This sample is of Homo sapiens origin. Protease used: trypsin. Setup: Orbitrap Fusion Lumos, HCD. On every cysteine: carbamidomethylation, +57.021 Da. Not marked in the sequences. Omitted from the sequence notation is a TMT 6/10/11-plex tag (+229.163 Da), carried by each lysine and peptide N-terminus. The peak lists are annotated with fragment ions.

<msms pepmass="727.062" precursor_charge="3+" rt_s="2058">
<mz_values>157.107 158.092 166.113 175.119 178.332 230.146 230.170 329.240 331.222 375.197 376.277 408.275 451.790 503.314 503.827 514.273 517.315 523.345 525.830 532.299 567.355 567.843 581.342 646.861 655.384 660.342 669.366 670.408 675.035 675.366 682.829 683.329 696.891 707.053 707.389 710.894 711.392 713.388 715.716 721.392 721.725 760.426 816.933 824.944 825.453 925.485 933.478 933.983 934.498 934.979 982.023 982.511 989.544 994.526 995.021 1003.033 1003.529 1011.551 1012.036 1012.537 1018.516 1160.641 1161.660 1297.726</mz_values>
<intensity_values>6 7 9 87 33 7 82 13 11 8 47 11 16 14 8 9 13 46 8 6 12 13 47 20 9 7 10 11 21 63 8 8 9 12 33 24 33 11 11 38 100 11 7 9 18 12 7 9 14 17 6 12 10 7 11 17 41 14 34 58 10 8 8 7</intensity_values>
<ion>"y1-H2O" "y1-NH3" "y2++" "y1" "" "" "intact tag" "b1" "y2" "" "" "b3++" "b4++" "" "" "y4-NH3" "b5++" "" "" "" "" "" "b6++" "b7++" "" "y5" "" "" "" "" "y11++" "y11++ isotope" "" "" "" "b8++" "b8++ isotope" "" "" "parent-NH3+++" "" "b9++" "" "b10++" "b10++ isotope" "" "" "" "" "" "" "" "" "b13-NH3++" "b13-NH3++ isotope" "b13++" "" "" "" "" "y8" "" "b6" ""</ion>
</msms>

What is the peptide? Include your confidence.
* VKESMQMQVEAERR (confidence 0.99)

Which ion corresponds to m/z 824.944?
m/z 824.944 is identified as b10++, representing the first 10 residues (VKESMQMQVE), charge 2+.

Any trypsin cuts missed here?
It contains 2, located after K2 and R13.

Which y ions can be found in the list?
y1, y2, y5, y8 and y11.

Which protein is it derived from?
Stomatin-like protein 2, mitochondrial (STOML2, Q9UJZ1), residues 186 to 199.